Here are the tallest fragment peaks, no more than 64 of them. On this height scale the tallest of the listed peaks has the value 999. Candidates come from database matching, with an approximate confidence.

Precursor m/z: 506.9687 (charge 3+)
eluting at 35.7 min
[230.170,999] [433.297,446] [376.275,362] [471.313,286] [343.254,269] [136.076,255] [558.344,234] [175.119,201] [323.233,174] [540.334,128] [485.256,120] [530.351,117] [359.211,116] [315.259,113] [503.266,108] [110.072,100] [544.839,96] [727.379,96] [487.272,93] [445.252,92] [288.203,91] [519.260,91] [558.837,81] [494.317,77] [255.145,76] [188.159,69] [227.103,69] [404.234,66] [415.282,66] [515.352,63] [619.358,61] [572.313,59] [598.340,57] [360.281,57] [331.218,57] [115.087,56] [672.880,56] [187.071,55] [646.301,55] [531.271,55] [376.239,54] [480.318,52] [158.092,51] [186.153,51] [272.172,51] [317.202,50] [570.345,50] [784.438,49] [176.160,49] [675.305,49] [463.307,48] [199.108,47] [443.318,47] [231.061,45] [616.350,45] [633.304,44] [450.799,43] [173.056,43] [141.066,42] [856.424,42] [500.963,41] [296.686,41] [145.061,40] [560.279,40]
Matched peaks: 376.28 [y1 +K(+229.16)], 463.31 [y2 +S], 343.25 [b1 +(+229.16)-I], 471.31 [b2 +Q], 616.35 [y4-H2O], 315.26 [a1], 443.32 [a2], 500.96 [prec-H2O³⁺], 230.17 [whole tag]
Matches:
1. (+229.16)-IQVVSENGSK(+229.16) - 20%
2. EEEEK(+229.16)LRK(+229.16) - 10%
3. other - 70%
The fragments do not clearly separate these candidates.
Precursor neutral mass: 1517.884 Da

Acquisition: Sample from Lathyrus oleraceus subsp. oleraceus. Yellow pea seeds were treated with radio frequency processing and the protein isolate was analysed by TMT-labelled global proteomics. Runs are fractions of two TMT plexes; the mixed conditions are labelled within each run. The sample: material: seed protein isolate. Proteins were subjected to digestion with trypsin. Fragmentation by HCD; spectra measured on Q Exactive.